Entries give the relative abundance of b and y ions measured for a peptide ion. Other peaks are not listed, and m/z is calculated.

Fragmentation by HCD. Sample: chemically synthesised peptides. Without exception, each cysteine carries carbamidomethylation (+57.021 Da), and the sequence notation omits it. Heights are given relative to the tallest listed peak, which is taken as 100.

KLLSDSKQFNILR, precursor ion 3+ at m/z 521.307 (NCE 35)
(175.119,44%) (y1+)
(242.186,14%) (b2+)
(288.203,30%) (y2+)
(355.270,12%) (b3+)
(386.732,19%) (b7++)
(395.732,2%) (y6++)
(401.287,21%) (y3+)
(450.761,5%) (b8++)
(459.780,14%) (y7++)
(503.296,47%) (y8++)
(515.330,51%) (y4+)
(524.295,2%) (b9++)
(557.329,16%) (b5+)
(560.809,14%) (y9++)
(604.325,58%) (y10++)
(644.361,9%) (b6+)
(660.867,79%) (y11++)
(662.398,100%) (y5+)
(717.409,37%) (y12++)
(772.456,16%) (b7+)
(790.457,77%) (y6+)
(918.552,7%) (y7+)
(1005.584,9%) (y8+)
(1120.611,7%) (y9+)
(1207.643,9%) (y10+)

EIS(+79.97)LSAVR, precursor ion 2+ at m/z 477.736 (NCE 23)
(175.119,15%) (y1+)
(243.134,9%) (b2+)
(274.187,13%) (y2+)
(345.224,31%) (y3+)
(356.673,3%) (y6++)
(410.132,2%) (b3+)
(413.215,3%) (y7++)
(432.257,100%) (y4+)
(545.341,12%) (y5+)
(712.339,30%) (y6+)

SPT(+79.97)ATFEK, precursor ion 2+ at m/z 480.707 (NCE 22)
(147.113,25%) (y1+)
(185.092,42%) (b2+)
(276.155,4%) (y2+)
(366.106,7%) (b3+)
(423.224,17%) (y3+)
(437.191,100%) (y7++)
(524.271,20%) (y4+)
(595.309,20%) (y5+)
(776.323,23%) (y6+)
(814.302,7%) (b7+)
(873.375,6%) (y7+)

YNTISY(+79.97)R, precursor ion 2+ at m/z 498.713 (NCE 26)
(175.119,5%) (y1+)
(278.114,47%) (b2+)
(360.160,2%) (y5++)
(379.161,15%) (b3+)
(417.181,2%) (y6++)
(418.149,7%) (y2+)
(505.181,85%) (y3+)
(618.265,48%) (y4+)
(719.312,100%) (y5+)
(833.355,23%) (y6+)

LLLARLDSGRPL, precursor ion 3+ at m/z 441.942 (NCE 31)
(227.175,6%) (b2+)
(229.155,4%) (y2+)
(442.277,3%) (y4+)
(457.264,1%) (y8++)
(492.783,21%) (y9++)
(529.309,5%) (y5+)
(549.325,100%) (y10++)
(605.867,33%) (y11++)
(644.336,1%) (y6+)
(757.420,2%) (y7+)

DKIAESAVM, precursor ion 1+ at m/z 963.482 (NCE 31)
(244.129,52%) (b2+)
(249.127,7%) (y2+)
(357.213,58%) (b3+)
(407.196,20%) (y4+)
(428.250,63%) (b4+)
(557.293,72%) (b5+)
(607.276,7%) (y6+)
(644.325,36%) (b6+)
(715.362,100%) (b7+)
(814.430,93%) (b8+)
(848.455,6%) (y8+)

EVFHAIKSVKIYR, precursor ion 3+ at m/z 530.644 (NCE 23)
(175.119,7%) (y1+)
(229.118,36%) (b2+)
(383.235,21%) (y6++)
(447.282,7%) (y7++)
(451.266,21%) (y3+)
(503.824,14%) (y8++)
(513.246,7%) (b4+)
(539.343,50%) (y9++)
(570.332,7%) (b10++)
(579.361,21%) (y4+)
(607.872,64%) (y10++)
(681.406,100%) (y11++)
(697.367,7%) (b6+)
(765.462,7%) (y6+)

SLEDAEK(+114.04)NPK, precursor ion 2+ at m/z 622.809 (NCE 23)
(147.113,2%) (y1+)
(201.123,63%) (b2+)
(244.166,31%) (y2+)
(330.166,23%) (b3+)
(358.208,33%) (y3+)
(445.193,18%) (b4+)
(458.230,4%) (y7++)
(516.230,15%) (b5+)
(522.751,100%) (y8++)
(579.293,14%) (y9++)
(600.346,36%) (y4+)
(645.273,15%) (b6+)
(729.389,37%) (y5+)
(800.426,32%) (y6+)
(887.411,20%) (b7+)
(915.453,71%) (y7+)
(1001.453,19%) (b8+)
(1044.496,73%) (y8+)

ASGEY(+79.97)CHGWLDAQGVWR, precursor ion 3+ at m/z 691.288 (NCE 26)
(159.076,21%) (b2+)
(175.119,8%) (y1+)
(216.098,1%) (b3+)
(323.177,3%) (y5++)
(345.140,2%) (b4+)
(361.198,7%) (y2+)
(460.267,2%) (y3+)
(471.644,2%) (b8++)
(472.751,2%) (y8++)
(517.288,27%) (y4+)
(564.684,6%) (b9++)
(621.226,6%) (b10++)
(645.347,18%) (y5+)
(662.831,8%) (y11++)
(678.739,10%) (b11++)
(714.258,2%) (b12++)
(716.384,20%) (y6+)
(742.846,6%) (y12++)
(831.411,30%) (y7+)
(864.361,30%) (y13++)
(928.882,12%) (y14++)
(944.495,14%) (y8+)
(957.393,100%) (y15++)
(1000.909,20%) (y16++)
(1128.360,2%) (b9+)
(1130.574,2%) (y9+)
(1187.596,6%) (y10+)

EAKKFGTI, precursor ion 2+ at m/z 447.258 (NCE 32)
(132.102,65%) (y1+)
(233.150,30%) (y2+)
(290.171,9%) (y3+)
(331.187,4%) (b6++)
(347.218,16%) (y6++)
(381.711,100%) (b7++)
(382.737,30%) (y7++)
(565.334,46%) (y5+)
(604.345,5%) (b5+)
(661.367,9%) (b6+)
(693.429,38%) (y6+)
(762.414,38%) (b7+)
(764.466,7%) (y7+)